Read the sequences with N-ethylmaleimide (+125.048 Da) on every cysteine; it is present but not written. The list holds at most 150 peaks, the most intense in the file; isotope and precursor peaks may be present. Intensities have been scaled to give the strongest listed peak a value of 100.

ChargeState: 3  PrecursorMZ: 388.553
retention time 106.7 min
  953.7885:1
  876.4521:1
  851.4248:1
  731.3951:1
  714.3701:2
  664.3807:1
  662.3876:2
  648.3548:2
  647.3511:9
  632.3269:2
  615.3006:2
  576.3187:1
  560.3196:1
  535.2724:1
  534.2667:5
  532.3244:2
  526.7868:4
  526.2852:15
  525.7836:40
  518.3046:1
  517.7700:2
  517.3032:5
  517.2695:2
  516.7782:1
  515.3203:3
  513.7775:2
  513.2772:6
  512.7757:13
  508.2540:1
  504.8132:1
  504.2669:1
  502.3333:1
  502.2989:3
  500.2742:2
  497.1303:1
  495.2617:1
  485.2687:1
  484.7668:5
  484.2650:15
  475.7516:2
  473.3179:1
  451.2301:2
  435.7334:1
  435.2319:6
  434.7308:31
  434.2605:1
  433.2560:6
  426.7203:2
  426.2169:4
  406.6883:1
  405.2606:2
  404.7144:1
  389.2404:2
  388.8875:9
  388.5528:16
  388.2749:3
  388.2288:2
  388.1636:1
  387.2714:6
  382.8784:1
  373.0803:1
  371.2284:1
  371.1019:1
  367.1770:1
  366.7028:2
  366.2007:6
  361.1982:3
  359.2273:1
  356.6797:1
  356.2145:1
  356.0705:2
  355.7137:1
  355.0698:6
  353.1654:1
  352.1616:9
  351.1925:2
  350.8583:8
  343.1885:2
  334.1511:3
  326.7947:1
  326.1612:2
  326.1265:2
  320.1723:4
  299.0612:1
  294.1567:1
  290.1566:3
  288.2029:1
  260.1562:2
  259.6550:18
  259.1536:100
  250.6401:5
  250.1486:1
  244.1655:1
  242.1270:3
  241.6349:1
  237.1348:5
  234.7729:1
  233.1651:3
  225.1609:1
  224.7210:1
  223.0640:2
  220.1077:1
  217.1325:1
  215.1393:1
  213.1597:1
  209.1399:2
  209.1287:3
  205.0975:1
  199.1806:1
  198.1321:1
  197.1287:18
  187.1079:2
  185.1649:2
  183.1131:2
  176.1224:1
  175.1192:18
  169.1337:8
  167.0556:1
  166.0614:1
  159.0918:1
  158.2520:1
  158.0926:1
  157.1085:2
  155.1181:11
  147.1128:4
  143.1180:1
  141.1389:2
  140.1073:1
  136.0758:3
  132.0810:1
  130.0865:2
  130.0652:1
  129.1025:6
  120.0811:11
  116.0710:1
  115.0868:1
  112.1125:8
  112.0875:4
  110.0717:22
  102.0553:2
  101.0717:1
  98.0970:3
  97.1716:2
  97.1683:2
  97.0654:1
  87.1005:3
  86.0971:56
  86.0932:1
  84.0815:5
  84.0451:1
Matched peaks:
175.1192,y1
517.3032,y3
259.1536,y3^2
632.3269,y4
731.3951,y5
366.2007,y5^2
434.7308,y6^2
290.1566,y6^3
484.2650,y7^2
512.7757,y8^2
140.1073,b1
197.1287,b2
433.2560,b4
217.1325,b4^2
532.3244,b5
647.3511,b6
157.1085,y1-18
158.0926,y1-17
500.2742,y3-17
250.6401,y3-17^2
615.3006,y4-17
714.3701,y5-17
851.4248,y6-17
426.2169,y6-17^2
475.7516,y7-17^2
504.2669,y8-17^2
112.1125,a1
169.1337,a2
405.2606,a4
382.8784,p-17^3
388.5528,p^3
209.1399,int VH-28
237.1348,int VH
294.1567,int GVH
343.1885,int WR
352.1616,int HVD
451.2301,int VHVD
86.0971,immonium L/I
110.0717,immonium H
112.0875,immonium R-17
159.0918,immonium W
87.1005,immonium L/I M+1
176.1224,y1 M+1
198.1321,b2 M+1
259.6550,y3^2 M+1
260.1562,y3^2 M+2
353.1654,int HVD M+1
366.7028,y5^2 M+1
388.8875,p^3 M+1
426.7203,y6-17^2 M+1
434.2605,b4 M+1
435.2319,y6^2 M+1
435.7334,y6^2 M+2
484.7668,y7^2 M+1
485.2687,y7^2 M+2
513.2772,y8^2 M+1
513.7775,y8^2 M+2
518.3046,y3 M+1
648.3548,b6 M+1
Ranked matches:
- [+26.0157]-IGVHVDWRR, 85%
Explained intensity: 65% | Backbone bonds with an ion: 7 of 8 | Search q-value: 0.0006 | Measured neutral mass: 1162.637 Da | Order not fixed by the main ion series: W7-R8

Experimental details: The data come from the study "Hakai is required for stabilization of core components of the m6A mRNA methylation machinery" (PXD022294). Taxon: Drosophila melanogaster. The sample: strain: S2R+; material: cells; genotype: control knockdown (lacZ dsRNA). Proteolysis was carried out with trypsin. Measured on Q Exactive Plus (HCD).